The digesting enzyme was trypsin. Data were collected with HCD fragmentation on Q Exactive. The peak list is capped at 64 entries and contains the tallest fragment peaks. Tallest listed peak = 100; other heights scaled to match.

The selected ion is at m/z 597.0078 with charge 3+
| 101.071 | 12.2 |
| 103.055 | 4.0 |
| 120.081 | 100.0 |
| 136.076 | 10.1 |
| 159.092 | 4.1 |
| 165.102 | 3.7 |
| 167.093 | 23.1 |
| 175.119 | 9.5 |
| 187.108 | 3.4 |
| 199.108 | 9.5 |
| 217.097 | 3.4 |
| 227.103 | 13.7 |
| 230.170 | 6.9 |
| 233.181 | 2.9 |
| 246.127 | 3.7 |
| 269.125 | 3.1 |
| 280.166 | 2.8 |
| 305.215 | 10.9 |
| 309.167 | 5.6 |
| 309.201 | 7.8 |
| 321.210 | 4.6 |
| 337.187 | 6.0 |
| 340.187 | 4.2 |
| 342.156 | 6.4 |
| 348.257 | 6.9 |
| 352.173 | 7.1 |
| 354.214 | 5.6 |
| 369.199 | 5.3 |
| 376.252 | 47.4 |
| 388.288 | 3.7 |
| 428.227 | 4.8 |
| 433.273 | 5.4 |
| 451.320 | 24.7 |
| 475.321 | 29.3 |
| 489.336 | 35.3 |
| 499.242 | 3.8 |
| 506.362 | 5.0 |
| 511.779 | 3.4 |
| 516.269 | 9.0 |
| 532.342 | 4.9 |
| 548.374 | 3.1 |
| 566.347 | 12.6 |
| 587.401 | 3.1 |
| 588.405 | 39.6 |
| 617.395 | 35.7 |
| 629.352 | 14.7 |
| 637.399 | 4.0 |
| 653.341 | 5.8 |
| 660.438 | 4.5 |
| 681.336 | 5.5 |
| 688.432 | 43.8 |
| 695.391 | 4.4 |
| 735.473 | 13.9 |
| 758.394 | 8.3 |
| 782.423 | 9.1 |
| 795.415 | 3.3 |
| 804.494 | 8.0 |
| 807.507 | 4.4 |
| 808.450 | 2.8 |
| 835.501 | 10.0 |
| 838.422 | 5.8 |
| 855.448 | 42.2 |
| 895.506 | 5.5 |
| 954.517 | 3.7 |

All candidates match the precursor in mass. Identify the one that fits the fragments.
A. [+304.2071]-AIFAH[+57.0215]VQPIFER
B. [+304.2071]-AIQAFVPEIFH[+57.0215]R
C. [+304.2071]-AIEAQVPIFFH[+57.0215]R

(B)
Tally of matched b and y ions: 3 for A, 13 for B and 5 for C.

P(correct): 0.90
Matched peaks:
mz,ion
120.081,F immonium
376.252,b1
688.432,b4
855.448,y6
617.395,b3
489.336,b2
629.352,y4
227.103,int. PE
101.071,Q immonium
305.215,intact tag
835.501,b5
175.119,y1
199.108,int. PE-28
516.269,y3
758.394,y5
352.173,y2-17
348.257,a1
342.156,int. FH[+57.0215]
838.422,y6-17
681.336,int. PEIFH[+57.0215]
369.199,y2
428.227,y6^2
660.438,a4
807.507,a5
340.187,int. PEI
499.242,y3-17
954.517,y7